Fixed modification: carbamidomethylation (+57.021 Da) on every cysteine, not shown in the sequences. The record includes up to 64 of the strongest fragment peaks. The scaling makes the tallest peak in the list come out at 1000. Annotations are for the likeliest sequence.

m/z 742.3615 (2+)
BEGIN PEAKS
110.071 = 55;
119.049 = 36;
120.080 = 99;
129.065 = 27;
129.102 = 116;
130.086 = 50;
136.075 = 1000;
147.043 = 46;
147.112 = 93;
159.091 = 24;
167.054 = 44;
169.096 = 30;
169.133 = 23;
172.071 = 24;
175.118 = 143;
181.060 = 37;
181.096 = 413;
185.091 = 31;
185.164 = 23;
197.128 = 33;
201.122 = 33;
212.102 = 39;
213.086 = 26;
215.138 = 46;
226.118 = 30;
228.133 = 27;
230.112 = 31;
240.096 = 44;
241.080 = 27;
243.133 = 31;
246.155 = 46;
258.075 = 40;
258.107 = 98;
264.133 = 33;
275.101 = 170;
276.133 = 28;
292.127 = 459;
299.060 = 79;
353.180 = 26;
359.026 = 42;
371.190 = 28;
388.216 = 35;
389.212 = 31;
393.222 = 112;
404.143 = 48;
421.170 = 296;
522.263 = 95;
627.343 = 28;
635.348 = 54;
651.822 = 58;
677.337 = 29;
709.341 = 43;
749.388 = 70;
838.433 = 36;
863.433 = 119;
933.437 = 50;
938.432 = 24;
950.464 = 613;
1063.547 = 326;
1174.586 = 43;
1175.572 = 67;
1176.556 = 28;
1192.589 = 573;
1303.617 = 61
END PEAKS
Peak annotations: 120.080 imm. F, 136.075 imm. Y, 175.118 y1, 201.122 int(IS), 215.138 int(EI-CO), 228.133 int(NL), 230.112 int(QE-CO), 240.096 int(QE-H2O), 243.133 int(EI), 246.155 y2, 258.107 int(QE), 264.133 a2, 275.101 b2-NH3, 292.127 b2, 353.180 int(QEI-H2O), 371.190 int(QEI), 393.222 y3, 404.143 b3-NH3, 421.170 b3, 522.263 y4, 635.348 y5, 651.822 y11-H2O(2+), 749.388 y6, 863.433 y7, 933.437 y8-NH3, 950.464 y8, 1063.547 y9, 1174.586 y10-H2O, 1175.572 y10-NH3, 1192.589 y10, 1303.617 y11-NH3
Likeliest peptide: YQEISNNLEFAR
Conf.: 99%
Theoretical neutral mass: 1482.7103 Da
Precursor mass error: -1.3 ppm
Explained intensity: 75%
Bonds covered: 10 of 11
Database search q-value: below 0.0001
Taxon: Sparus aurata
Precursor neutral mass: 1482.708 Da

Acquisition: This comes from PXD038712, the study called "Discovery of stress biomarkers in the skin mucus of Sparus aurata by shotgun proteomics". The sample under study is from Sparus aurata. Sample conditions: material: skin mucus; treatment: hypoxia. The digesting enzyme was trypsin. Tandem mass spectra were obtained on Q Exactive.